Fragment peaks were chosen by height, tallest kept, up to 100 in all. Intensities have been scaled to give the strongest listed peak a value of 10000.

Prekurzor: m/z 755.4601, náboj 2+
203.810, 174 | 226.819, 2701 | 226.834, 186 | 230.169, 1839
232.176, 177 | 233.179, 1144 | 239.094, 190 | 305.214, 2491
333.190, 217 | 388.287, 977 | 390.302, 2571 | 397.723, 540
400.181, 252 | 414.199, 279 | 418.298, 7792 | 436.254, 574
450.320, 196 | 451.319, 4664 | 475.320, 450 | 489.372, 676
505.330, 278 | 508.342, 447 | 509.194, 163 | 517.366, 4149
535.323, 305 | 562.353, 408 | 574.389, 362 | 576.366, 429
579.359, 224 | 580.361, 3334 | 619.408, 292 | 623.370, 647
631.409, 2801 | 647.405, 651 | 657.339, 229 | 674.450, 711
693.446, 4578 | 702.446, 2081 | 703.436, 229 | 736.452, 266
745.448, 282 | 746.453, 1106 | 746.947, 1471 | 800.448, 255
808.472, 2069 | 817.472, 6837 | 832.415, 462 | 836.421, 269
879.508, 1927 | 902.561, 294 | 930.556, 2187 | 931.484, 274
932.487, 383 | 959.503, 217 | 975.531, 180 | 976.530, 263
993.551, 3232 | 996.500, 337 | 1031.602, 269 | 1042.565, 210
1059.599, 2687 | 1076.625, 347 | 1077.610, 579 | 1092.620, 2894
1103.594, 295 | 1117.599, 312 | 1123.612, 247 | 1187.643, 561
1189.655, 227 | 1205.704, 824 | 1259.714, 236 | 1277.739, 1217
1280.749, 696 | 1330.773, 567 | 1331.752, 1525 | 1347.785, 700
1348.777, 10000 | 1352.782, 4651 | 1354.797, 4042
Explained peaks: {"418.298": "b1", "817.472": "b5", "451.319": "y1", "693.446": "y3", "517.366": "b2", "580.361": "y2", "993.551": "y6", "1092.620": "y7", "631.409": "b3", "1059.599": "b7", "390.302": "a1", "305.214": "intact tag", "930.556": "b6", "702.446": "b4", "808.472": "y4", "879.508": "y5", "746.947": "parent-NH3++", "746.453": "parent-H2O++", "674.450": "a4", "489.372": "a2", "562.353": "y2-H2O", "902.561": "a6", "414.199": "internal NADI", "1031.602": "a7", "976.530": "y6-NH3", "800.448": "b5-NH3", "400.181": "internal VNAD", "1042.565": "b7-NH3"}
Possible peptides: {"(tmtpro)-LVNADIEK(tmtpro)": "65%", "(tmtpro)-LVNADLEK(tmtpro)": "35%"}
The sequence fits with Ile and with Leu.
Observed mass: 1508.906 Da

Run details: Digestion protease: trypsin. Instrument for these spectra: Orbitrap Fusion Lumos.